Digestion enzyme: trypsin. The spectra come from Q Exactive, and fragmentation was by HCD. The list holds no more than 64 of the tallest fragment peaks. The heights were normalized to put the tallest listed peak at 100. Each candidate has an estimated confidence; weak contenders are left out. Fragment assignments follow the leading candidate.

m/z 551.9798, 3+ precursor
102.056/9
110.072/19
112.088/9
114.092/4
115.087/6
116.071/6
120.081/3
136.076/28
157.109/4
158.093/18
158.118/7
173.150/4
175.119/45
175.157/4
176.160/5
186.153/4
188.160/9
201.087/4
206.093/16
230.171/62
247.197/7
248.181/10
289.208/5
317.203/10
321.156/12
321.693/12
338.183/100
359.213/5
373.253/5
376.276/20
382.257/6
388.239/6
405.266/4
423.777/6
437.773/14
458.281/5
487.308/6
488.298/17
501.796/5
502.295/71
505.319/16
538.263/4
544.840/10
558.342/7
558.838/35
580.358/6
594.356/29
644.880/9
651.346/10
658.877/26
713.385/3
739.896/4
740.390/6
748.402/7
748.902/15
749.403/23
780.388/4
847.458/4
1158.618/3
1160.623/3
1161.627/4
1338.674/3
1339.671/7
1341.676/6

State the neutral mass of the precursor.
A neutral mass of 1652.918 Da follows from (m/z − 1.00728) × 3.

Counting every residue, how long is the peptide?
Length: 10 residues.

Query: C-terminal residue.
That is arginine (R).

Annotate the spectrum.
102.056 [immonium E], 112.088 [immonium R-NH3], 136.076 [immonium Y], 157.109 [y1-H2O], 158.093 [y1-NH3], 175.119 [y1], 201.087 [internal AE], 230.171 [intact tag], 289.208 [a1], 317.203 [b1], 321.156 [y2-NH3], 338.183 [y2], 373.253 [b3 2+], 388.239 [b2], 437.773 [b4 2+], 487.308 [internal K[TMT6plex]E], 502.295 [b5 2+], 538.263 [y4], 558.342 [internal AK[TMT6plex]E], 558.838 [b6 2+], 594.356 [b7 2+], 651.346 [y5], 658.877 [b8 2+], 780.388 [y6]

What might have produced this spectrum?
- [TMT6plex]-SAK[TMT6plex]EEIAEYR, 0.99

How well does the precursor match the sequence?
Calculated m/z 551.9786 implies an error of +2.2 ppm.